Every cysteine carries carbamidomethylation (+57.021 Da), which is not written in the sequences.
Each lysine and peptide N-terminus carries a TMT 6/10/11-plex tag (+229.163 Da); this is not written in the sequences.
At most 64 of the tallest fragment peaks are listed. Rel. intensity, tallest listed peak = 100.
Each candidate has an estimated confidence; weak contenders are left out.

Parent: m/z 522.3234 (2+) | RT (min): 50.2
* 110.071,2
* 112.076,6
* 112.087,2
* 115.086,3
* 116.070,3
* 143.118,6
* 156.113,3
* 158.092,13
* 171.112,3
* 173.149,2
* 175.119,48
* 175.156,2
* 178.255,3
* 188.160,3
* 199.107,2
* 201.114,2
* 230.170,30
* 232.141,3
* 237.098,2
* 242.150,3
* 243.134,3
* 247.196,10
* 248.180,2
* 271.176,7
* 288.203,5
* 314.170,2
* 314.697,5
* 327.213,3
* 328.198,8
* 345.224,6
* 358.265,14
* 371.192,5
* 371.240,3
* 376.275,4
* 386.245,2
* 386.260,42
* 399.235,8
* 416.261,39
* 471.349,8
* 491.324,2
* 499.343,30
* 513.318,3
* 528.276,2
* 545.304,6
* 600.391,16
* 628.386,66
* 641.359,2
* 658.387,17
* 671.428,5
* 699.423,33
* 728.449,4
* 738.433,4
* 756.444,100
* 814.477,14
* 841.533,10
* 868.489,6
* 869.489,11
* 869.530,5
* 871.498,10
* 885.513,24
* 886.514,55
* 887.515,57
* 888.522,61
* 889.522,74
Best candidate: GVLEQLR
Estimated probability: 0.98
Calculated mass: 1042.6338 Da | Precursor mass error: -1.5 ppm | Matched intensity: 53% | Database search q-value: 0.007 | Precursor neutral mass: 1042.632 Da | Order not shown by the fragments: G1-V2
Fragment matches:
* 110.071,2 [?]
* 112.076,6 [?]
* 112.087,2 [R-NH3 immonium]
* 115.086,3 [?]
* 116.070,3 [?]
* 143.118,6 [?]
* 156.113,3 [?]
* 158.092,13 [y1-NH3]
* 171.112,3 [?]
* 173.149,2 [?]
* 175.119,48 [y1]
* 175.156,2 [?]
* 178.255,3 [?]
* 188.160,3 [?]
* 199.107,2 [?]
* 201.114,2 [?]
* 230.170,30 [intact tag]
* 232.141,3 [?]
* 237.098,2 [?]
* 242.150,3 [int QL]
* 243.134,3 [int LE]
* 247.196,10 [?]
* 248.180,2 [?]
* 271.176,7 [y2-NH3]
* 288.203,5 [y2]
* 314.170,2 [?]
* 314.697,5 [?]
* 327.213,3 [?]
* 328.198,8 [?]
* 345.224,6 [?]
* 358.265,14 [a2]
* 371.192,5 [int LEQ]
* 371.240,3 [?]
* 376.275,4 [?]
* 386.245,2 [?]
* 386.260,42 [b2]
* 399.235,8 [y3-NH3]
* 416.261,39 [y3]
* 471.349,8 [a3]
* 491.324,2 [?]
* 499.343,30 [b3]
* 513.318,3 [parent-H2O++]
* 528.276,2 [y4-NH3]
* 545.304,6 [y4]
* 600.391,16 [a4]
* 628.386,66 [b4]
* 641.359,2 [y5-NH3]
* 658.387,17 [y5]
* 671.428,5 [?]
* 699.423,33 [?]
* 728.449,4 [a5]
* 738.433,4 [b5-H2O]
* 756.444,100 [b5]
* 814.477,14 [?]
* 841.533,10 [a6]
* 868.489,6 [?]
* 869.489,11 [?]
* 869.530,5 [b6]
* 871.498,10 [?]
* 885.513,24 [?]
* 886.514,55 [?]
* 887.515,57 [?]
* 888.522,61 [?]
* 889.522,74 [?]

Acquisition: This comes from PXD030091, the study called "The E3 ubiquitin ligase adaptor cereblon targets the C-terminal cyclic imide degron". The study's record names Homo sapiens and Bos taurus. Experimental condition: strain: MM.1S; material: cultured cells; extract: tryptic peptides, high-pH reversed-phase fraction; fraction: 8. The proteins underwent trypsin digestion. For these measurements the instrument was Orbitrap Fusion Lumos and fragmentation was done by HCD.